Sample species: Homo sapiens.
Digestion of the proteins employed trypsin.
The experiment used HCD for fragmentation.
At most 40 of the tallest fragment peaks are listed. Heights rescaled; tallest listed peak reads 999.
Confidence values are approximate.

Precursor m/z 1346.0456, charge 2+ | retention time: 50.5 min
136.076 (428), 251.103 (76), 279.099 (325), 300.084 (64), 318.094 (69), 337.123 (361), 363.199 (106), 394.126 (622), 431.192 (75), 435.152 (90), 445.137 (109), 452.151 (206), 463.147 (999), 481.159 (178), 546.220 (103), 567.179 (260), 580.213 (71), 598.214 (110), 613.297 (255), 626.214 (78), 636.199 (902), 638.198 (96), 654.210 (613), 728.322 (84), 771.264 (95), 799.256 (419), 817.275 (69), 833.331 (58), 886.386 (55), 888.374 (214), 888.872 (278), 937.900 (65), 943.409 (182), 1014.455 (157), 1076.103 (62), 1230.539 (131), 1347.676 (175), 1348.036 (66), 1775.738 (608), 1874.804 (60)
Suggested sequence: [+42.0106]-MYDDSYVPGFEDSEAGSADSYTSR
Reliability: confident
Lower-ranked matches: none
PTMs: acetylation on the N-terminus; Formula: C114H159N27O47S; Precursor error: +6.1 ppm
Assignments: 636.199 -> b_5-H2O; 394.126 -> internal YDD; 654.210 -> b_5; 1775.738 -> y_17; 136.076 -> imm Y; 799.256 -> b_6-H2O; 337.123 -> b_2; 279.099 -> internal YD; 888.872 -> y_17 2+ M+1; 567.179 -> b_4; 613.297 -> y_5; 888.374 -> y_17 2+; 452.151 -> b_3; 943.409 -> y_9; 481.159 -> internal YDDS; 1014.455 -> y_10; 1230.539 -> y_12; 363.199 -> y_3; 546.220 -> internal PGFED; 728.322 -> y_6; 626.214 -> a_5; 251.103 -> internal SY; 431.192 -> internal PGFE; 318.094 -> internal DDS; 817.275 -> b_6; 937.900 -> y_18 2+; 300.084 -> internal DDS-H2O; 1874.804 -> y_18; 886.386 -> y_8